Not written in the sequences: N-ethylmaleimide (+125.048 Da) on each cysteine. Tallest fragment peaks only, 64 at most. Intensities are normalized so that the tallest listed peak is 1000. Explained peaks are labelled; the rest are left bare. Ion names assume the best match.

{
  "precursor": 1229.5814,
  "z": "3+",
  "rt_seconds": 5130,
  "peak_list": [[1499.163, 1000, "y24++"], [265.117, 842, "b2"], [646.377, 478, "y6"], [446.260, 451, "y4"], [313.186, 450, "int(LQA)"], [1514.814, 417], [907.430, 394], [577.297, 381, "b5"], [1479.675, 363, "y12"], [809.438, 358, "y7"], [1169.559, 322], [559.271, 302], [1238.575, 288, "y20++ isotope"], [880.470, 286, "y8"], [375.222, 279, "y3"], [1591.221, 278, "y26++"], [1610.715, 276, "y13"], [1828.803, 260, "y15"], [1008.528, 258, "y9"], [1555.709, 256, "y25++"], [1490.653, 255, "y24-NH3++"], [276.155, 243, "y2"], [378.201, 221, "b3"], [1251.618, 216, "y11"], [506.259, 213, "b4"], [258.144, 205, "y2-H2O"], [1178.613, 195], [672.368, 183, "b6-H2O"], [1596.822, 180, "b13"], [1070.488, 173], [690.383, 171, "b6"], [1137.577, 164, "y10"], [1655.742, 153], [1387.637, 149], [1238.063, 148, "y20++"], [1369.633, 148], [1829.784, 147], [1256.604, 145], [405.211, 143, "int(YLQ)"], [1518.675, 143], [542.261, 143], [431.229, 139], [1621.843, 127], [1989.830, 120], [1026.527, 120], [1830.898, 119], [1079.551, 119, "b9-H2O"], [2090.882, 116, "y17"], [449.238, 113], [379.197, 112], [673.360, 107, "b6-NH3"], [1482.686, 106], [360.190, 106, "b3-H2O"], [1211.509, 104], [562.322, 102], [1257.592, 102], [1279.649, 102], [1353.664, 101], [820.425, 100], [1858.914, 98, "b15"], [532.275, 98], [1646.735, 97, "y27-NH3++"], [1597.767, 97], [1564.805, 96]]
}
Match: TYLQALPYFDRLDYVSMMCNEQAYSLAVEK
Match confidence: 99%
PTMs: only the fixed ones
Monoisotopic mass: 3685.7143 Da
Matched intensity: 67%
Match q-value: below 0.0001

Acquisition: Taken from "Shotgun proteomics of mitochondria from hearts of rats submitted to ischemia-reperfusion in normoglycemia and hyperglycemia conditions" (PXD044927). Taxonomy: Rattus norvegicus. Sample details: material: cardiac mitochondria; treatment: ex vivo ischemia-reperfusion; medium: hyperglycemic Krebs-Henseleit buffer. Digested with trypsin. The instrument was Q Exactive HF.